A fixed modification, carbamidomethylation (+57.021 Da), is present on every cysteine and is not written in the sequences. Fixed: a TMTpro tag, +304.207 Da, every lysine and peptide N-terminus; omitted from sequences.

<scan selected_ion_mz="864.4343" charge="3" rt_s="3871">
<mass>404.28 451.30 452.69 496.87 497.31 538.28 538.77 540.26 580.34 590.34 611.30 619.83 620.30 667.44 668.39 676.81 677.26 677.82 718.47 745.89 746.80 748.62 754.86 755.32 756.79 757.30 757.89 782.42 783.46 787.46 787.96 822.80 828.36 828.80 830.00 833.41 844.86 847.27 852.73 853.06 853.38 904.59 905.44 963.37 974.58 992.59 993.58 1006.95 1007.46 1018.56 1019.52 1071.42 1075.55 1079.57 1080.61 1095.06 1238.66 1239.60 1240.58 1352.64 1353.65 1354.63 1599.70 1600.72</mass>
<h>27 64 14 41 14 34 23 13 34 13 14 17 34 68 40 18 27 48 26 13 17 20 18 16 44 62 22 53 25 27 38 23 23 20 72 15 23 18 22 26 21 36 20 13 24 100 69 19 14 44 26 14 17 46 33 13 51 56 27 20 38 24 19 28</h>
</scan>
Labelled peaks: [(451.30, "y1"), (580.34, "y2"), (667.44, "y3"), (782.42, "y4"), (992.59, "y6"), (496.87, "y6²⁺"), (1079.57, "y7"), (540.26, "y7²⁺"), (1239.60, "y8"), (1353.65, "y9"), (677.82, "y9²⁺"), (787.46, "y11²⁺"), (844.86, "y12²⁺"), (404.28, "b1"), (590.34, "b3"), (718.47, "b4"), (833.41, "b5"), (904.59, "b6"), (1018.56, "b7"), (1075.55, "b8"), (1238.66, "b9"), (619.83, "b9²⁺"), (1352.64, "b10"), (676.81, "b10²⁺"), (757.30, "b11²⁺"), (1599.70, "b12"), (963.37, "b15²⁺"), (1006.95, "b16²⁺"), (1071.42, "b17²⁺"), (974.58, "y6-H2O"), (783.46, "y4 13C"), (993.58, "y6 13C"), (1019.52, "b7 13C"), (1080.61, "y7 13C"), (1240.58, "y8 13C"), (1354.63, "y9 13C")]
Proposed sequence: VSVQDANGYNCSPLDSEK
Chance of being right: 99%
Other possibilities: nothing close
Modifications: only the fixed ones; Elemental formula: C97[13C]14H177N25[15N]4O39S; Monoisotopic mass: 2590.2830 Da; Precursor error: -0.8 ppm; Matched intensity: 65%; Source protein: Uncharacterized protein (KY5_4073, A0A291QBK8); Species: Streptomyces formicae; Precursor neutral mass: 2590.281 Da

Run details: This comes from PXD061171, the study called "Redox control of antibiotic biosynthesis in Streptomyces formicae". The sample under study is from Streptomyces formicae. Sample conditions: material: whole-cell biomass; medium: SFM agar; time: 5 days growth. Proteolytic enzyme: trypsin. Run on Orbitrap Eclipse, fragmented with CID. Expect fragment mass errors of up to 0.5 m/z.